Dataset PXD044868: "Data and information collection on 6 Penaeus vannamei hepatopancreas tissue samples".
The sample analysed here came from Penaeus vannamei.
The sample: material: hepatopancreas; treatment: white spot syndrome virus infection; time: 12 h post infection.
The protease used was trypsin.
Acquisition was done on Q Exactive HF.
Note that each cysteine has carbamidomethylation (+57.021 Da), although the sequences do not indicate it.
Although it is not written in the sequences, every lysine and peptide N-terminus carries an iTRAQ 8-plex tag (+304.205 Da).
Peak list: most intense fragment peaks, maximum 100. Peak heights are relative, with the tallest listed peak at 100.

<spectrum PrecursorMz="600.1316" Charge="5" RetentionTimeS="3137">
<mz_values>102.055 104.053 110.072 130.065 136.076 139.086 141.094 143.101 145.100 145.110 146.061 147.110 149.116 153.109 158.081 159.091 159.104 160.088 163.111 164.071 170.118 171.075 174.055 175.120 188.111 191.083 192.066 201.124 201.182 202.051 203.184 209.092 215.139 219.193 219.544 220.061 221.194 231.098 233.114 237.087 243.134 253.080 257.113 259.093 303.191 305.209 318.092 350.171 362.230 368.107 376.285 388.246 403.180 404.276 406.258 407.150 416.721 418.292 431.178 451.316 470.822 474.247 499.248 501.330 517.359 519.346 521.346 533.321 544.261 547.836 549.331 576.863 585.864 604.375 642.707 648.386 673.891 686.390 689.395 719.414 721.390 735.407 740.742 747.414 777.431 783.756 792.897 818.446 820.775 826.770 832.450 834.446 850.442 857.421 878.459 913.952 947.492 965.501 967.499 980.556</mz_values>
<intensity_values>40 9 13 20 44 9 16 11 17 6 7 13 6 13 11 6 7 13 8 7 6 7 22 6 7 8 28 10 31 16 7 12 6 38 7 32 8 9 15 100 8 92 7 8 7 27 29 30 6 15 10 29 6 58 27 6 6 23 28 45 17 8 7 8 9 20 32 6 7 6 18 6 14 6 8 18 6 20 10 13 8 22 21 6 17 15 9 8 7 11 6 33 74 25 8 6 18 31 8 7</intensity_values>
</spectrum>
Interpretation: TLEEYMDRIEELETGKK
Posterior probability: 0.99
Mods: only the fixed ones | Molecular formula: C110[13C]21H218N31[15N]3O42S | Monoisotopic mass: 2995.6304 Da | Precursor error: -2.9 ppm | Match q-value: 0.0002 | Protein match: Putative myosin heavy chain, non-muscle-like (C7M84_023302, A0A3R7MQU7) | Species: Penaeus vannamei | Stretches of unproven order: R8-E10, G15-K16
Annotation: 451.316 y1 +K, 470.822 y3(2+) +GK, 521.346 y4(2+) +T, 585.864 y5(2+) +E, 604.375 y10(3+), 642.707 y11(3+) +D, 686.390 y12(3+) +M, 740.742 y13(3+) +Y, 783.756 y14(3+) +E, 826.770 y15(3+) +E, 406.258 b1 +T, 519.346 b2 +L, 648.386 b3 +E, 777.431 b4 +E, 792.897 b10(2+), 857.421 b11(2+) +E, 913.952 b12(2+) +L, 576.863 y5-18(2+), 501.330 b2-18, 102.055 E immonium, 104.053 M immonium, 136.076 Y immonium